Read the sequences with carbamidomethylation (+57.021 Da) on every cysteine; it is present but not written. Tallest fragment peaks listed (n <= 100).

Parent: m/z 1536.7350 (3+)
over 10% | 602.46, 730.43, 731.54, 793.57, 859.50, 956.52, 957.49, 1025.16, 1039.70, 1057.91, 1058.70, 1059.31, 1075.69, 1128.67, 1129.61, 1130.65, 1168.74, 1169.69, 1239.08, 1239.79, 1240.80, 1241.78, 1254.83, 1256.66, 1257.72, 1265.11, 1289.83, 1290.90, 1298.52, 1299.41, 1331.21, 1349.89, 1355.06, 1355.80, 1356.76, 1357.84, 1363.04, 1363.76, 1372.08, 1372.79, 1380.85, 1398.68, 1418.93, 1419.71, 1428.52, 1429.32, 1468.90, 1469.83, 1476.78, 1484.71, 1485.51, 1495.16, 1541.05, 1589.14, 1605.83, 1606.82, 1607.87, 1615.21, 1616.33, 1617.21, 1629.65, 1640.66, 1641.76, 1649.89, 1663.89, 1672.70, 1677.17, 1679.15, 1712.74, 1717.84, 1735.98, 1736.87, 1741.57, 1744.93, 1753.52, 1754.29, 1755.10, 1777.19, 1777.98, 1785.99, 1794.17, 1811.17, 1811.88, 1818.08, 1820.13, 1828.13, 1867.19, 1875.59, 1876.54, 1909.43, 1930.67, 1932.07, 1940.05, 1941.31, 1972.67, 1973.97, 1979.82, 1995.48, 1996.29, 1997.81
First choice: ILEDMQEEDYLNFILFSGDVSTWKEHLVQATPENLQEAR, probability 90%
Monoisotopic mass: 4607.2166 Da
Mass error: -7.3 ppm
Explained intensity: 44%
Cleavages seen: 18 of 38
Source protein: Inter-alpha-trypsin inhibitor heavy chain H3 (ITIH3, Q06033)
Protein positions: 310-348
Protein's organism: Homo sapiens
Measured neutral mass: 4607.183 Da
Residues the ladder does not order: I1-M5, Q6-E8, Y10-L11, N12-F13, G18-D19, V20-T22, W23-E25, P32-R39
Assigned peaks:
956.52  y8
1057.91  y9 +T
1128.67  y10 +A
1256.66  y11 +Q
1355.80  y12 +V
1468.90  y13 +L
1605.83  y14 +H
1025.16  y17(2+) +WKE
1168.74  y20(2+) +VST
1254.83  y22(2+) +GD
1298.52  y23(2+) +S
1372.08  y24(2+) +F
1428.52  y25(2+) +L
1484.71  y26(2+) +I
1615.21  y28(2+) +NF
1753.52  y30(2+) +YL
1811.17  y31(2+) +D
602.46  b5
1640.66  b13
1677.17  b28(2+)
1818.08  b31-H2O(2+)
730.43  y6 or b6
859.50  y7 or b7
1039.70  y9-H2O or y27(3+)
1075.69  y18(2+) or a9
1875.59  y32(2+) or b32(2+)
1940.05  y33(2+) or b33(2+)
957.49  y8+i
1129.61  y10+i
1257.72  y11+i
1356.76  y12+i
1469.83  y13+i
1641.76  b13+i

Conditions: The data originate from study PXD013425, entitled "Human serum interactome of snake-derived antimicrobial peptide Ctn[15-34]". Biological source: Homo sapiens. Enzyme: trypsin. Tandem mass spectra were obtained on LTQ Orbitrap Velos by means of CID fragmentation. MS2 resolution: low (0.5 m/z tolerance).